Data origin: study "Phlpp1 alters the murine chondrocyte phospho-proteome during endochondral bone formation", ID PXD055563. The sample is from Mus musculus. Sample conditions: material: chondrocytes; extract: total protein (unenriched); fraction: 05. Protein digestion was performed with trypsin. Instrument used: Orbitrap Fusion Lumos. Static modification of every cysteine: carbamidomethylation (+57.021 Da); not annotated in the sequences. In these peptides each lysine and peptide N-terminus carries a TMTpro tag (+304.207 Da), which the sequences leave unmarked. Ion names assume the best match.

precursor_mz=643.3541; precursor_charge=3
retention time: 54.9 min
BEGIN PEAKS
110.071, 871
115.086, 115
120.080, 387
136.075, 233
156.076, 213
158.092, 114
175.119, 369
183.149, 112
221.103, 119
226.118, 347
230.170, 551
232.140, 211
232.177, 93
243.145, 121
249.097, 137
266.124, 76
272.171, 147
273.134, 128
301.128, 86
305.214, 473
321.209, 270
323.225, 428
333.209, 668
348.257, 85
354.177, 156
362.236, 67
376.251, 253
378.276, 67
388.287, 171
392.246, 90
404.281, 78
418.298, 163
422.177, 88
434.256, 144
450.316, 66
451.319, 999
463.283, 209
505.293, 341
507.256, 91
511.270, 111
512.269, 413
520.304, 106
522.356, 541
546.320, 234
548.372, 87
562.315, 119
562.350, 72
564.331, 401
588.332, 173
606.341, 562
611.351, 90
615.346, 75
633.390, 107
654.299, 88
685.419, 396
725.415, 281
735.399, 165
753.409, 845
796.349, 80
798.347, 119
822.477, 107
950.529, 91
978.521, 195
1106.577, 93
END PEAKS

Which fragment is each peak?
451.319 → y1 +K
522.356 → y2 +A
685.419 → y3 +Y
822.477 → y4 +H
950.529 → y5 +Q
588.332 → y7(2+) +PQ
376.251 → b1 +A
505.293 → b2 +E
606.341 → b3 +T
753.409 → b4 +F
978.521 → b6 +PQ
1106.577 → b7 +Q
735.399 → b4-H2O
348.257 → a1
725.415 → a4
226.118 → int(PQ)
266.124 → int(QH)
273.134 → int(HY-CO)
301.128 → int(HY)
354.177 → int(PQQ)
654.299 → int(PQQHY)
110.071 → imm(H)
120.080 → imm(F)
136.075 → imm(Y)
305.214 → intact tag

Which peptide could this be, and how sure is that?
AETFPQQHYAK (confidence 99%)

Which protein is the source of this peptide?
Sine oculis-binding protein homolog (Sobp, Q0P5V2), residues 199 to 209.

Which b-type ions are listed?
b1, b2, b3, b4, b6 and b7.